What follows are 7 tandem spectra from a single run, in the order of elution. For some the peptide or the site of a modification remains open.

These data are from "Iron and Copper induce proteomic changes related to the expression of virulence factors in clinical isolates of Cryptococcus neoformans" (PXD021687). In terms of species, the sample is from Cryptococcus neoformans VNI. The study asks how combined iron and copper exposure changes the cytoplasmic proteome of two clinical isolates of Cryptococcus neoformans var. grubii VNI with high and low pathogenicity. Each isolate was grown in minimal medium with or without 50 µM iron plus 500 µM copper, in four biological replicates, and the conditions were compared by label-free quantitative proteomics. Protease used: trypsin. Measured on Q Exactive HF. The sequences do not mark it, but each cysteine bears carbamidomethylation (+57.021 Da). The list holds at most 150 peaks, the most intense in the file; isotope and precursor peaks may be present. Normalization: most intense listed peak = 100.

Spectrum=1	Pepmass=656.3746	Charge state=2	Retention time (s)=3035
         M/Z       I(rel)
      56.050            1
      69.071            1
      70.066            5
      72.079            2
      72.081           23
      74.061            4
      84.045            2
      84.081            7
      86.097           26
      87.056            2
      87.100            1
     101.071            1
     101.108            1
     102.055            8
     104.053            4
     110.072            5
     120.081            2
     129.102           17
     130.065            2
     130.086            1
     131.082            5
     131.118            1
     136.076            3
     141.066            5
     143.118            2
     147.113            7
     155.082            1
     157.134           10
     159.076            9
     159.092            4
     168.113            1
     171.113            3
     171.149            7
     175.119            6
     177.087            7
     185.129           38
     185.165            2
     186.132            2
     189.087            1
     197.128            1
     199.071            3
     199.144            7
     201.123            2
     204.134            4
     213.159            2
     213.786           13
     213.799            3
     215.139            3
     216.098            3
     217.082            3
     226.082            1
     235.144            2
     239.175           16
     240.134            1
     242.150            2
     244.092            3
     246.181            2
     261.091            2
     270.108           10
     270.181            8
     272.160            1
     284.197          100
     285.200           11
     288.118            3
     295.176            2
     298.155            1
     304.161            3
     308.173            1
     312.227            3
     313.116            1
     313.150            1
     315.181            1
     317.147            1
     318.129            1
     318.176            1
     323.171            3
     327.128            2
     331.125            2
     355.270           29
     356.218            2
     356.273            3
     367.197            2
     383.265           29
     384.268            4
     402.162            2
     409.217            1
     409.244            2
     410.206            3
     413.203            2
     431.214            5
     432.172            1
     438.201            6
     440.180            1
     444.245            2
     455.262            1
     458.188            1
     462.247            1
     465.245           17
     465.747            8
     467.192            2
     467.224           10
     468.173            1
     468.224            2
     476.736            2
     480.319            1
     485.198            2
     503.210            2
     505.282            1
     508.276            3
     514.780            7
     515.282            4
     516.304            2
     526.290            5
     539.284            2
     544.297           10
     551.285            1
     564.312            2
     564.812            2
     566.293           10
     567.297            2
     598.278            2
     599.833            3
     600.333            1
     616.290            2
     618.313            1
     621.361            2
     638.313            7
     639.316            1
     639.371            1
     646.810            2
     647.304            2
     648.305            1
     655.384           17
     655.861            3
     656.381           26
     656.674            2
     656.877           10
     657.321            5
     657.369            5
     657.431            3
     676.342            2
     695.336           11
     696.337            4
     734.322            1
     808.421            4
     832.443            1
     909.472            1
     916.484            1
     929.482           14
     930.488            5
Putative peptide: IAVVPGVHATYGK
Chance of being right: 99%
Precursor mass error: -0.0 ppm | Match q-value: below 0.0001 | Source protein: Alpha-1,3-mannosyltransferase (CNAG_06016, J9VXW1) | Neutral mass: 1310.735 Da | Stretches of unproven order: G6-V7, A9-T10
Fragment matches: y1+ = 147.113 | y2+ = 204.134 | y3+ = 367.197 | y5+ = 539.284 | y6+ = 676.342 | y9+ = 929.482 | y9++ = 465.245 | y10++ = 514.780 | y11++ = 564.312 | y12++ = 599.833 | b2+ = 185.129 | b3+ = 284.197 | b4+ = 383.265 | b5+ = 480.319 | y1-H2O+ = 129.102 | y1-NH3+ = 130.086 | a2+ = 157.134 | a4+ = 355.270 | int(AV-CO) = 143.118 | int(PG) = 155.082 | int(AV) = 171.113 | int(VV-CO) = 171.149 | int(VP) = 197.128 | int(VV) = 199.144 | int(AVV) = 270.181 | int(VHA) = 308.173 | int(VHAT) = 409.217 | int(PGVHA) = 462.247 | immonium P = 70.066 | immonium V = 72.081 | immonium T = 74.061 | immonium K-NH3 = 84.081 | immonium L/I = 86.097 | immonium K = 101.108 | immonium H = 110.072 | immonium Y = 136.076 | immonium L/I M+1 = 87.100 | b2+ M+1 = 186.132 | b3+ M+1 = 285.200 | a4+ M+1 = 356.273 | b4+ M+1 = 384.268 | y9++ M+1 = 465.747 | y10++ M+1 = 515.282 | y11++ M+1 = 564.812 | y12++ M+1 = 600.333 | y9+ M+1 = 930.488

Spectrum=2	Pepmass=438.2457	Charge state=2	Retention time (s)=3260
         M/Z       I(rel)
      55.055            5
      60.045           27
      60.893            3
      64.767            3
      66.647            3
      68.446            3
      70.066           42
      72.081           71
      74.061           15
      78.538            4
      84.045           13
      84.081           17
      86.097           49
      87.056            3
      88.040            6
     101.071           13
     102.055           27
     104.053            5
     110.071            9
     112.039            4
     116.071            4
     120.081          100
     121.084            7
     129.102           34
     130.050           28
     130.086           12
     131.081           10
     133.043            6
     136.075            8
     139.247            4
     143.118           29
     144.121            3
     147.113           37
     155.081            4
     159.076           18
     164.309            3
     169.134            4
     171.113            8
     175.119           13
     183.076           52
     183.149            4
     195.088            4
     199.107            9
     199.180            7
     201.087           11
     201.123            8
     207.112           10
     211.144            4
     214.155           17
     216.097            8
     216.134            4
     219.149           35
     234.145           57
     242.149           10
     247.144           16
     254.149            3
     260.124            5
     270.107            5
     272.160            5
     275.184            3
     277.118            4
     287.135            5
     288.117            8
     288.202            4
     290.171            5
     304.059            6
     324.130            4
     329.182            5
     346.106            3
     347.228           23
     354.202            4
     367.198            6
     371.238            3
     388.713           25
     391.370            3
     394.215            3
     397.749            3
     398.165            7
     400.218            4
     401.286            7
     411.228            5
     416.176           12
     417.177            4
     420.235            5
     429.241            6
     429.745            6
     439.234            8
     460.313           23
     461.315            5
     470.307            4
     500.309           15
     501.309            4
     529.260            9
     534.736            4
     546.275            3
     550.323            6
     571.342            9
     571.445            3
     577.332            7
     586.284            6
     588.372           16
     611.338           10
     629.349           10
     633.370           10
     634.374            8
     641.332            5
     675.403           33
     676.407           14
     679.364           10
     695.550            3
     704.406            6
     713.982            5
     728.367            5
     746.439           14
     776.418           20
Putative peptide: (+42.01)-SASQIISK
Chance of being right: 99%
Precursor mass error: +1.0 ppm | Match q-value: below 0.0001 | Source protein: 40S ribosomal protein S3 (CNAG_00116, J9VD88) | Neutral mass: 874.477 Da | Stretches of unproven order: none
Fragment matches: y1+ = 147.113 | y2+ = 234.145 | y3+ = 347.228 | y4+ = 460.313 | y5+ = 588.372 | y6+ = 675.403 | y7+ = 746.439 | b1+ = 130.050 | b2+ = 201.087 | b3+ = 288.117 | b4+ = 416.176 | b5+ = 529.260 | y1-H2O+ = 129.102 | y1-NH3+ = 130.086 | y2-H2O+ = 216.134 | y5-NH3+ = 571.342 | b2-H2O+ = 183.076 | b3-H2O+ = 270.107 | b4-H2O+ = 398.165 | a1+ = 102.055 | a3+ = 260.124 | parent-H2O++ = 429.241 | int(ASQ) = 287.135 | int(SQI) = 329.182 | int(ASQI) = 400.218 | immonium S = 60.045 | immonium Q-NH3 = 84.045 | immonium K-NH3 = 84.081 | immonium L/I = 86.097 | immonium Q = 101.071 | b4+ M+1 = 417.177 | parent-H2O++ M+1 = 429.745 | y4+ M+1 = 461.315 | y6+ M+1 = 676.407

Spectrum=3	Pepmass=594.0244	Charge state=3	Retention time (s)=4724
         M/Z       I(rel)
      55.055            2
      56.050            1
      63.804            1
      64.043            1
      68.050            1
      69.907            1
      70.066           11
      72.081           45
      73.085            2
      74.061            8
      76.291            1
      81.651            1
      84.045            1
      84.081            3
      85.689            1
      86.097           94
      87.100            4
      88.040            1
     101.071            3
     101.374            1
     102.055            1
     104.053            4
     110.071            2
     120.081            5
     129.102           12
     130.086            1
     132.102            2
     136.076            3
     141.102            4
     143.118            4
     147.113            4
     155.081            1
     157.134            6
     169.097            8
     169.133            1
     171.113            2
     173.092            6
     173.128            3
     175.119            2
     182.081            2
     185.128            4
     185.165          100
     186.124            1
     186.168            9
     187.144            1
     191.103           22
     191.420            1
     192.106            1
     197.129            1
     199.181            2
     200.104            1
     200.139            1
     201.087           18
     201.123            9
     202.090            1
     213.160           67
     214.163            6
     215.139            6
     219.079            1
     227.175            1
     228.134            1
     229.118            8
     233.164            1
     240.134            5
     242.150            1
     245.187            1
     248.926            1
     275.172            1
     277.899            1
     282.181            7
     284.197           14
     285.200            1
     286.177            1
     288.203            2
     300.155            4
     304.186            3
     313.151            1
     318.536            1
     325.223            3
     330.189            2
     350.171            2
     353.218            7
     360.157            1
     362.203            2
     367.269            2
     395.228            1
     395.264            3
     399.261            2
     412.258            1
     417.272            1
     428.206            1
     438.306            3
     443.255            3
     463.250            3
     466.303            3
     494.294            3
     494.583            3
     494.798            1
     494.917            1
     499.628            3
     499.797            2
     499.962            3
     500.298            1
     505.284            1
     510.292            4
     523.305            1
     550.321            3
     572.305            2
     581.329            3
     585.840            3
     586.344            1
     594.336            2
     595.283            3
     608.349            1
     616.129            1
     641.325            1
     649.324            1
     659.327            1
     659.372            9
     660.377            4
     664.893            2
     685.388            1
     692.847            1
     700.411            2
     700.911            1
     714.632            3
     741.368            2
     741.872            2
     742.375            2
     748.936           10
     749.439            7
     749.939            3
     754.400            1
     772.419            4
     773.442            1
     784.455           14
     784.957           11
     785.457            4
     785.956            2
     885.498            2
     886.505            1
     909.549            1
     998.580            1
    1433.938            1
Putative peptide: VIAPALIDSKLPVTSQK
Chance of being right: 99%
Precursor mass error: +0.4 ppm | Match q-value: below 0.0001 | Source protein: phosphopyruvate hydratase (CNAG_03072, J9VGV0) | Neutral mass: 1779.051 Da | Stretches of unproven order: V1-I2, I7-D8, S9-L11, P12-V13
Fragment matches: y1+ = 147.113 | y1++ = 74.061 | y2+ = 275.172 | y3+ = 362.203 | y4+ = 463.250 | y6+ = 659.372 | y6++ = 330.189 | y9++ = 494.294 | y11++ = 608.349 | y12++ = 664.893 | y13++ = 700.411 | y14++ = 748.936 | y14+++ = 499.628 | y15++ = 784.455 | y15+++ = 523.305 | b2+ = 213.160 | b3+ = 284.197 | y1-H2O+ = 129.102 | y1-NH3+ = 130.086 | y3-NH3++ = 173.092 | a2+ = 185.165 | int(AP-CO) = 141.102 | int(IA-CO) = 157.134 | int(AP) = 169.097 | int(PV-CO) = 169.133 | int(VT-CO) = 173.128 | int(IA) = 185.128 | int(PV) = 197.129 | int(LI-CO) = 199.181 | int(VT) = 201.123 | int(LI) = 227.175 | int(ID) = 229.118 | int(APA) = 240.134 | int(IAP) = 282.181 | int(IAPA) = 353.218 | int(PALI) = 395.264 | int(KLPV) = 438.306 | int(PALID) = 510.292 | immonium P = 70.066 | immonium V = 72.081 | immonium Q-NH3 = 84.045 | immonium K-NH3 = 84.081 | immonium L/I = 86.097 | immonium D = 88.040 | immonium Q = 101.071 | immonium V M+1 = 73.085 | immonium L/I M+1 = 87.100 | a2+ M+1 = 186.168 | b2+ M+1 = 214.163 | b3+ M+1 = 285.200 | y9++ M+1 = 494.798 | y14+++ M+1 = 499.962 | y14+++ M+2 = 500.298 | y6+ M+1 = 660.377 | y13++ M+1 = 700.911 | y14++ M+1 = 749.439 | y14++ M+2 = 749.939 | y15++ M+1 = 784.957 | y15++ M+2 = 785.457 | y15++ M+3 = 785.956

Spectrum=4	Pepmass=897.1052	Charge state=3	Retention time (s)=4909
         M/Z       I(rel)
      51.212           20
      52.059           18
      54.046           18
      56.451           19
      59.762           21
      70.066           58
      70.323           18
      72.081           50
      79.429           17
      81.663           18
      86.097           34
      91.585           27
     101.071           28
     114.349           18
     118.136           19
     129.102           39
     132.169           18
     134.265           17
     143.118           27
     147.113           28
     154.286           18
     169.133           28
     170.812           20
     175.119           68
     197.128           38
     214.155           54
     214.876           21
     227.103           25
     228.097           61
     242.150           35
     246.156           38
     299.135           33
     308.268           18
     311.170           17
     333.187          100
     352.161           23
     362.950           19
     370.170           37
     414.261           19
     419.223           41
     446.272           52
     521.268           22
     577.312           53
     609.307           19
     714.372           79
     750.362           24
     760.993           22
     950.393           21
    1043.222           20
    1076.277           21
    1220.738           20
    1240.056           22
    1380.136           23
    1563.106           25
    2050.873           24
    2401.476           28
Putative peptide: QLAESHNVPMPVMDVAQQHMLSAR
Chance of being right: 90%
Precursor mass error: +0.1 ppm | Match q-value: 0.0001 | Source protein: 6-phosphogluconate dehydrogenase NADP-binding domain-containing protein (CNAG_01492, J9VTW1) | Neutral mass: 2688.294 Da | Stretches of unproven order: Q1-L2, A3-V15, A16-Q18
Fragment matches: y1+ = 175.119 | y2+ = 246.156 | y3+ = 333.187 | y4+ = 446.272 | y5+ = 577.312 | y6+ = 714.372 | y9++ = 521.268 | b2+ = 242.150 | a1+ = 101.071 | a2+ = 214.155 | int(NVP) = 311.170 | immonium P = 70.066 | immonium V = 72.081 | immonium L/I = 86.097

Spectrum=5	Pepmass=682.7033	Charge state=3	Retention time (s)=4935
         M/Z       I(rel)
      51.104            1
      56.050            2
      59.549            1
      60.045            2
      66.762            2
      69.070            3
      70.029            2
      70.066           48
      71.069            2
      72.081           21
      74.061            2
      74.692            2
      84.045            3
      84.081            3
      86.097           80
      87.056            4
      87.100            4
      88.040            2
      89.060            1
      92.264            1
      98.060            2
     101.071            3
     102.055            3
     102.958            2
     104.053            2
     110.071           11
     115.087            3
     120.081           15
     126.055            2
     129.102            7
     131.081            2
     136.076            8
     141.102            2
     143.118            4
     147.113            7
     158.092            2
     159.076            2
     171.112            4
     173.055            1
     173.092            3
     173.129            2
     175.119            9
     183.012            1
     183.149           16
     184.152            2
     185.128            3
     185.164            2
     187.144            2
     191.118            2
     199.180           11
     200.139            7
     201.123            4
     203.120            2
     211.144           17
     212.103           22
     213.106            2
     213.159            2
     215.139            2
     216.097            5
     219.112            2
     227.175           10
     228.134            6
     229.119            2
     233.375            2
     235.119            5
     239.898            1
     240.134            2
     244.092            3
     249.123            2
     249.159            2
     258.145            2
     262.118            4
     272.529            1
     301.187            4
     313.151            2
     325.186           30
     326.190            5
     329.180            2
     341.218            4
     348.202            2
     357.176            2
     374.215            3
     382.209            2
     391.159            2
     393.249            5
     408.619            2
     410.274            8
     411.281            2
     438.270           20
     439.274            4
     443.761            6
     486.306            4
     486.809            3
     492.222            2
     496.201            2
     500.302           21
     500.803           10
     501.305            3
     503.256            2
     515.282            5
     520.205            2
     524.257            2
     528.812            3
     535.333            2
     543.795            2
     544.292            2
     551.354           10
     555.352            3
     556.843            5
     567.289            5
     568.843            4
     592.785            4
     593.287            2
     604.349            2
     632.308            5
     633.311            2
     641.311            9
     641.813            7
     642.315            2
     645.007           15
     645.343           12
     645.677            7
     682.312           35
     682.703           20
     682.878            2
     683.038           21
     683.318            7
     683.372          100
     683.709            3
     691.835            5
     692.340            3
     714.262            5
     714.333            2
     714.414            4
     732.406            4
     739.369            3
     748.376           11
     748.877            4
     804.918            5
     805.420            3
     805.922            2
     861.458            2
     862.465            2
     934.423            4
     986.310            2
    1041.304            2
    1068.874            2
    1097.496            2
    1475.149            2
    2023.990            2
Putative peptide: IPNLILTPHIGGSTEEAQR
Chance of being right: 99%
Precursor mass error: -1.2 ppm | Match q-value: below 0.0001 | Source protein: 2-oxoglutarate reductase (CNAG_00774, J9VML7) | Neutral mass: 2045.088 Da | Stretches of unproven order: G11-E15, A17-Q18
Fragment matches: y1+ = 175.119 | y3+ = 374.215 | y4+ = 503.256 | y9+ = 934.423 | y10++ = 524.257 | y11++ = 592.785 | y12++ = 641.311 | y13++ = 691.835 | y14++ = 748.376 | y15++ = 804.918 | y16++ = 861.458 | y18+++ = 645.007 | b2+ = 211.144 | b3+ = 325.186 | b4+ = 438.270 | b5+ = 551.354 | b9++ = 500.302 | b10++ = 556.843 | y1-NH3+ = 158.092 | y14-H2O++ = 739.369 | a2+ = 183.149 | a4+ = 410.274 | parent+++ = 682.703 | int(IG-CO) = 143.118 | int(IG) = 171.112 | int(LT-CO) = 187.144 | int(LI-CO) = 199.180 | int(NL-CO) = 200.139 | int(PN) = 212.103 | int(LT) = 215.139 | int(LI) = 227.175 | int(NL) = 228.134 | int(PH) = 235.119 | int(NLI) = 341.218 | int(PHI) = 348.202 | immonium S = 60.045 | immonium P = 70.066 | immonium T = 74.061 | immonium E-H2O = 84.045 | immonium L/I = 86.097 | immonium N = 87.056 | immonium Q = 101.071 | immonium E = 102.055 | immonium H = 110.071 | immonium P M+1 = 71.069 | immonium L/I M+1 = 87.100 | a2+ M+1 = 184.152 | int(PN) M+1 = 213.106 | b3+ M+1 = 326.190 | a4+ M+1 = 411.281 | b4+ M+1 = 439.274 | b9++ M+1 = 500.803 | b9++ M+2 = 501.305 | y11++ M+1 = 593.287 | y12++ M+1 = 641.813 | y12++ M+2 = 642.315 | y18+++ M+1 = 645.343 | y18+++ M+2 = 645.677 | parent+++ M+1 = 683.038 | y13++ M+1 = 692.340 | y14++ M+1 = 748.877 | y15++ M+1 = 805.420 | y15++ M+2 = 805.922

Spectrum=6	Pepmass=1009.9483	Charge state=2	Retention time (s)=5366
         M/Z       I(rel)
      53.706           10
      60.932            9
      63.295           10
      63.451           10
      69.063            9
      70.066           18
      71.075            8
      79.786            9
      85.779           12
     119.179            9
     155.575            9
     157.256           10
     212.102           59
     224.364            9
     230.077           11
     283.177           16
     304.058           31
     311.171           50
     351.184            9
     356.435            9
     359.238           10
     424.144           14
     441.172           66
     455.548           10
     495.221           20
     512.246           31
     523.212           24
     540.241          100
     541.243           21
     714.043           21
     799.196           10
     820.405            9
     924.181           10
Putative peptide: DNPNVPNDFMDTDGGAAIR
Chance of being right: 60%
Neutral mass: 2017.882 Da
Fragment matches: y3+ = 359.238 | b2+ = 230.077 | b4+ = 441.172 | b5+ = 540.241 | y10-NH3++ = 495.221 | b4-NH3+ = 424.144 | b5-NH3+ = 523.212 | a5+ = 512.246 | int(NP) = 212.102 | int(PNV) = 311.171 | immonium P = 70.066 | b5+ M+1 = 541.243

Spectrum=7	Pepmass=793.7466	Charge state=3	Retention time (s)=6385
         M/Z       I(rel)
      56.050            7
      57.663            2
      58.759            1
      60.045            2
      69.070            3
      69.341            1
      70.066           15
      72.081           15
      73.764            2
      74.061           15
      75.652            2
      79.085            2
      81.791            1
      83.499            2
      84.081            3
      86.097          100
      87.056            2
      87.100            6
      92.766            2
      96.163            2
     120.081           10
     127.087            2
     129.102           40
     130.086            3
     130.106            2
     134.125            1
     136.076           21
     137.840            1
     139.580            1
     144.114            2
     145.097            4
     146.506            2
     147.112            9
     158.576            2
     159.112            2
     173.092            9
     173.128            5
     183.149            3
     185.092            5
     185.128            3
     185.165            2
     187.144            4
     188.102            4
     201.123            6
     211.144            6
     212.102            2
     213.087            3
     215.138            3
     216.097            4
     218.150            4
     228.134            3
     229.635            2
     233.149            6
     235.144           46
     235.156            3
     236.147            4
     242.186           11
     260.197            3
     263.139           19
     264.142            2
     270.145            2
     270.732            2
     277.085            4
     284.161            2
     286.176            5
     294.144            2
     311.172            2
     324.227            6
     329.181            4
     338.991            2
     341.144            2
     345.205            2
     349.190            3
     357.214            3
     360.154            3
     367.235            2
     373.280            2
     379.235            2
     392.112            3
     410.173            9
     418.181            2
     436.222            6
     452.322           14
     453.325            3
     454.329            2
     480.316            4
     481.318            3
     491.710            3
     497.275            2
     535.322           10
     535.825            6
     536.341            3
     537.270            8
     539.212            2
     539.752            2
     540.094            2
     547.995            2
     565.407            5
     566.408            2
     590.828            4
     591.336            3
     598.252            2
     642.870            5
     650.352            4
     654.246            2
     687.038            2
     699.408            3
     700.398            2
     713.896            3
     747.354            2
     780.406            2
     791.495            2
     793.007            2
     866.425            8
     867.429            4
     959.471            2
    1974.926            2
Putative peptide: YVM(+15.99)EDINTIGGTPSVIHYLIK
Chance of being right: 99%
Precursor mass error: -0.5 ppm | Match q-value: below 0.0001 | Source protein: dihydroxy-acid dehydratase (CNAG_05497, J9VWV5) | Neutral mass: 2378.218 Da | Stretches of unproven order: Y1-V2, I6-T8, G10-T12, P13-H17
Fragment matches: y1+ = 147.112 | y1++ = 74.061 | y2+ = 260.197 | y3+ = 373.280 | y3++ = 187.144 | y4+ = 536.341 | y9++ = 535.322 | y12++ = 642.870 | y13++ = 699.408 | b2+ = 263.139 | b3+ = 410.173 | b4+ = 539.212 | b5+ = 654.246 | y1-H2O+ = 129.102 | y1-NH3+ = 130.086 | a2+ = 235.144 | int(PS) = 185.092 | int(NT-CO) = 188.102 | int(TI) = 215.138 | int(NT) = 216.097 | int(IN) = 228.134 | int(M(+15.99)E) = 277.085 | int(PSV) = 284.161 | int(INT-H2O) = 311.172 | int(INT) = 329.181 | int(M(+15.99)ED) = 392.112 | immonium S = 60.045 | immonium P = 70.066 | immonium V = 72.081 | immonium K-NH3 = 84.081 | immonium L/I = 86.097 | immonium N = 87.056 | immonium Y = 136.076 | immonium L/I M+1 = 87.100 | y1-H2O+ M+1 = 130.106 | a2+ M+1 = 236.147 | b2+ M+1 = 264.142 | y9++ M+1 = 535.825
Another precursor seems to contribute: IKPLLPSSSSSTLSISELTSMAK (3+), giving y2+ = 218.150 | b2+ = 242.186 | y3+ = 349.190 | y4+ = 436.222 | b4+ = 452.322 | y5+ = 537.270 | b5+ = 565.407 | y6+ = 650.352 | y8+ = 866.425